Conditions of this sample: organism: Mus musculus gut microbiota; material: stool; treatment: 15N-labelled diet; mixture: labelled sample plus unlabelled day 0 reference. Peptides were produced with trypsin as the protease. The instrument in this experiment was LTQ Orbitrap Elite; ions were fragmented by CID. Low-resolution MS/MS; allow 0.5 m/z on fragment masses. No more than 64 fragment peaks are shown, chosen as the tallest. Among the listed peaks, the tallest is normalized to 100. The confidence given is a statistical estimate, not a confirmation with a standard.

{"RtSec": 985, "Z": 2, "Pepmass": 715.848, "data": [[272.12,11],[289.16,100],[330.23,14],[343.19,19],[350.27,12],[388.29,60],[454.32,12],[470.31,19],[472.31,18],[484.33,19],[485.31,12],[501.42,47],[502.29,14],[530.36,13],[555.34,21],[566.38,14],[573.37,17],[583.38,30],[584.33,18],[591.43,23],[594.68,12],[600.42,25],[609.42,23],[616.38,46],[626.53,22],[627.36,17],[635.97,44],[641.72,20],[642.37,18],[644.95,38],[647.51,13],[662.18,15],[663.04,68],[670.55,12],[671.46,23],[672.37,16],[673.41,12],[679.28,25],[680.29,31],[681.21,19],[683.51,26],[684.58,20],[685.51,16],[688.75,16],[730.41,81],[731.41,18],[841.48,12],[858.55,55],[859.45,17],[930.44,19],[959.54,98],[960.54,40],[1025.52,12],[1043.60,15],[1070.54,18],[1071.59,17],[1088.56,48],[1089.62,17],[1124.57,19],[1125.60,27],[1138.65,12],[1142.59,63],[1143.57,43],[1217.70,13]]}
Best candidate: AAAEETQNDLVGGR
Reliability: 0.99
Other possibilities: none close
Mods: none
Bonds covered: 11 of 13
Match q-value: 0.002
Measured neutral mass: 1429.681 Da
Peptide ends: one end was not made by the enzyme
Order taken from the database: G12-R14
Assigned peaks: y3 289.16, y4 388.29, y5 501.42, y6 616.38, y7 730.41, y8 858.55, y9 959.54, y10 1088.56, y11 1217.70, y11^2 609.42, y12^2 644.95, y13^2 680.29, b4 343.19, b5 472.31, b6 573.37, b9 930.44, b10 1043.60, b11 1142.59, y5-17 484.33, y8-17 841.48, y10-18 1070.54, b5-18 454.32, b6-18 555.34, b10-18 1025.52, b11-18 1124.57, b11-17 1125.60, y5+i 502.29, y7+i 731.41, y8+i 859.45, y9+i 960.54, y10+i 1089.62, b11+i 1143.57